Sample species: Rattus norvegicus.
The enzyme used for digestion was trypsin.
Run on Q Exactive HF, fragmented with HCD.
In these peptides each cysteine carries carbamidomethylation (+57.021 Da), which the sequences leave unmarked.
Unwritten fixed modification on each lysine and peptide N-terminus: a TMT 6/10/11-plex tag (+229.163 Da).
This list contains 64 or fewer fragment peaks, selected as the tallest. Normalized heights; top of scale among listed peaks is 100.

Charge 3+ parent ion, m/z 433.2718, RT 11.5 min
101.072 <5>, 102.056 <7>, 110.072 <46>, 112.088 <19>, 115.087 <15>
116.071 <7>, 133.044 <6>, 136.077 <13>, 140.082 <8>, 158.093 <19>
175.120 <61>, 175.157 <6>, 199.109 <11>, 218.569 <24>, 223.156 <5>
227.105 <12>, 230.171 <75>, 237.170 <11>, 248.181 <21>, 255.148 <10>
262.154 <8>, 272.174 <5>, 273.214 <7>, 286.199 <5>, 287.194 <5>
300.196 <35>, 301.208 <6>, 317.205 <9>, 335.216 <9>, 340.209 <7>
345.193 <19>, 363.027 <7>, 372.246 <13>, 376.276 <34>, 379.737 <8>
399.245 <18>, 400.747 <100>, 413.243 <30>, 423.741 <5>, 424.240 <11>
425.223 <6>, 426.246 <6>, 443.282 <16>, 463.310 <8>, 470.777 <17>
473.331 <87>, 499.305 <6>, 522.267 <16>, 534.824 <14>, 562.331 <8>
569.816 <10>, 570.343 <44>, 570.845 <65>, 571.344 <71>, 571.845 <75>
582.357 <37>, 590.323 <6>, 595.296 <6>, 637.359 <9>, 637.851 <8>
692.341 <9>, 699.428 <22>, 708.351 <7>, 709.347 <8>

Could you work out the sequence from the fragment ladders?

Precursor at m/z 433.2718 and 3+, hence neutral mass 1296.794 Da.

Reading the y ions from the C-terminus, with water plus a proton (19.018) as the start:
y1 376.276: +357.258 = K(+229.16)
y2 473.331: +97.055 = P
y4 699.428: +226.097 = possibly E + P (order not shown)
The gap from the last y ion to the whole peptide (MH+) is 598.37, which corresponds to residues left unassigned

b series, N-terminal end first, starting from the mass of a proton (1.007):
b1 301.208: +300.201 = A with the terminal +229.16
b2 372.246: +71.038 = A
b3 443.282: +71.036 = A

Joining the ladders at b 443.282 and y 699.428: 156.10 = R

So far the sequence reads AAAR<gap 226.097>PK, with masses in place of the unread parts.

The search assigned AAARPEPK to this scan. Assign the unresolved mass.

The gap of 226.097 is PE, calculated 226.095.
The whole peptide comes to 1296.792 Da, against 1296.794 measured.

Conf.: firm, 99%
Ions assigned: [(473.33, "y2"), (230.17, "tag ion"), (582.36, "b4-17"), (300.20, "b4^2"), (376.28, "y1"), (413.24, "b6^2"), (699.43, "y4"), (112.09, "Imm-R-17"), (443.28, "b3"), (372.25, "b2"), (237.17, "y2^2"), (102.06, "Imm-E"), (340.21, "b5-17^2"), (273.21, "a1"), (301.21, "b1"), (499.31, "y7^2")]